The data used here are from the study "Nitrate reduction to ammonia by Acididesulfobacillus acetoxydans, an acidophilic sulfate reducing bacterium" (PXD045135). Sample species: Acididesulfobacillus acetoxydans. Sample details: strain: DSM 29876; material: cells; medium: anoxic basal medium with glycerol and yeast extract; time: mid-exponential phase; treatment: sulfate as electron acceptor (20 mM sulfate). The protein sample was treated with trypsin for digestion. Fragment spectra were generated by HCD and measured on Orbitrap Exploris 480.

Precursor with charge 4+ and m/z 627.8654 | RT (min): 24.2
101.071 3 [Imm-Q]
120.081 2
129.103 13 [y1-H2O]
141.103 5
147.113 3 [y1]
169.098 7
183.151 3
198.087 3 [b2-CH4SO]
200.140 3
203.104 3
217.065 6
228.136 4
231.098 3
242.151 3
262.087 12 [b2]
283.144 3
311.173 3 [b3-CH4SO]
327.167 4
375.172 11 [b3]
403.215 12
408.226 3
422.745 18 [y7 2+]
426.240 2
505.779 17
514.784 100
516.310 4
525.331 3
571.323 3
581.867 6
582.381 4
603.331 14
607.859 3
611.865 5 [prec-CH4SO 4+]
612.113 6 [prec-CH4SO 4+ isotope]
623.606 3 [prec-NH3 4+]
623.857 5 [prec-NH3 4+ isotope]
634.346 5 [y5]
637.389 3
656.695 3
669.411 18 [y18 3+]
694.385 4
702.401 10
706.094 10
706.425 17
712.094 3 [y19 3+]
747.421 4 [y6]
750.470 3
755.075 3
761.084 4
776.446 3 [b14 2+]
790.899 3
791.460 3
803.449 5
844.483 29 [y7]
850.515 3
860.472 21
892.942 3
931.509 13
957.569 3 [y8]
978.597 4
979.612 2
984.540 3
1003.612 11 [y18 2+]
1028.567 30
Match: M(ox)NIQPLGDRVVIKALPLEEKTK
Confidence in the match: probable, 90%
Calculated monoisotopic mass: 2507.4145 Da
Precursor mass error: +7.2 ppm
Intensity explained: 30%
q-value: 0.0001
Protein: Co-chaperonin GroES (groES, A0A8S0XB40)
Organism: Acididesulfobacillus acetoxydans
Apparently also in the isolation window: GGIPAGTVSIPMR/2 at m/z 628.34, with b3 228.136, y3 403.215, y5 603.331, y6 702.401, y7 803.449, y8 860.472, y9 931.509, y10 1028.567